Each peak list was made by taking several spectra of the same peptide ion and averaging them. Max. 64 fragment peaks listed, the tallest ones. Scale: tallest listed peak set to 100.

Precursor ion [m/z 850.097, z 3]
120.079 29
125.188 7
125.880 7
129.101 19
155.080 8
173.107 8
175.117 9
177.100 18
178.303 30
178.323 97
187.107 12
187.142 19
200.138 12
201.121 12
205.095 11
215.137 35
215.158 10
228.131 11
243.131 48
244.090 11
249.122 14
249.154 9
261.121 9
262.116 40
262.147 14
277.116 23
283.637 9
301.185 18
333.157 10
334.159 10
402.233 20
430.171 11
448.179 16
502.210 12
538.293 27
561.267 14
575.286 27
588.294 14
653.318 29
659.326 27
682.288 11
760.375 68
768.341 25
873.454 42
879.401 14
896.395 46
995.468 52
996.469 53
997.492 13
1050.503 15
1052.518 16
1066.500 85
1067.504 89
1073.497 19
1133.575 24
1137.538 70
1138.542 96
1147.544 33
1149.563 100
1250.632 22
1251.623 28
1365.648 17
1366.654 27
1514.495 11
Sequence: IELSSAQQTDVNLPY[+15.9949]ITADATGPK
Assignment confidence: 0.90
Modified residues: oxidation on Y15
Share of listed intensity explained: 27%
Source protein: Chaperone protein DnaK (dnaK, P0A6Y8)
Position in protein: 271-294
Residues the ladder does not order: I1-E2, L3-D10, V11-L13, D19-A20, G22-K24
Matched peaks:
120.079 29 ?
125.188 7 ?
125.880 7 ?
129.101 19 y1-H2O+
155.080 8 ?
173.107 8 ?
175.117 9 ?
177.100 18 ?
178.303 30 ?
178.323 97 ?
187.107 12 ?
187.142 19 ?
200.138 12 ?
201.121 12 ?
205.095 11 ?
215.137 35 a2+
215.158 10 ?
228.131 11 y5-H2O++
243.131 48 b2+
244.090 11 ?
249.122 14 ?
249.154 9 ?
261.121 9 ?
262.116 40 ?
262.147 14 ?
277.116 23 ?
283.637 9 ?
301.185 18 y3+
333.157 10 ?
334.159 10 ?
402.233 20 y4+
430.171 11 ?
448.179 16 ?
502.210 12 ?
538.293 27 ?
561.267 14 ?
575.286 27 y11++
588.294 14 y6+
653.318 29 ?
659.326 27 y7+
682.288 11 ?
760.375 68 y8+
768.341 25 ?
873.454 42 y9+
879.401 14 ?
896.395 46 ?
995.468 52 ?
996.469 53 ?
997.492 13 ?
1050.503 15 ?
1052.518 16 y10+
1066.500 85 ?
1067.504 89 ?
1073.497 19 b10+
1133.575 24 ?
1137.538 70 ?
1138.542 96 ?
1147.544 33 ?
1149.563 100 y11+
1250.632 22 ?
1251.623 28 ?
1365.648 17 ?
1366.654 27 ?
1514.495 11 ?

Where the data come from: organism=Escherichia coli. Fragmentation technique: HCD.